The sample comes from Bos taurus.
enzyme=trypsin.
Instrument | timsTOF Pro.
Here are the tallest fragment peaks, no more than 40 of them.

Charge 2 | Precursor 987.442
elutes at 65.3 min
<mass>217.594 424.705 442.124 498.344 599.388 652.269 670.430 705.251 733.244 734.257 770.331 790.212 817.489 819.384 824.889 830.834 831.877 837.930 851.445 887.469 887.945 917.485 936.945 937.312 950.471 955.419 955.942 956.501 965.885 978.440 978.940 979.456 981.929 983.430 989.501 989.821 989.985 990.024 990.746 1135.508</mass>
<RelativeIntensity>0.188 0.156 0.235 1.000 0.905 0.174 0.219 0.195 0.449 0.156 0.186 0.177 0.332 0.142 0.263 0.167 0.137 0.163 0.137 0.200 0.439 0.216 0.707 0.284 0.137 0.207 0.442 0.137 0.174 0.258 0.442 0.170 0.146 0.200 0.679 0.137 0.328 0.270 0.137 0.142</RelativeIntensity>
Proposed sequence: YM[Dioxidation]DSGFGM[Oxidation]GYFATPLIR 0.35
Neutral mass: 1972.869 Da
Ion assignments: 498.344 [y4]; 599.388 [y5]; 733.244 [b6]; 978.940 [precursor-NH3++]; 817.489 [y7]; 937.312 [b8]; 978.440 [precursor-H2O++]; 442.124 [b3]; 670.430 [y6]; 705.251 [a6]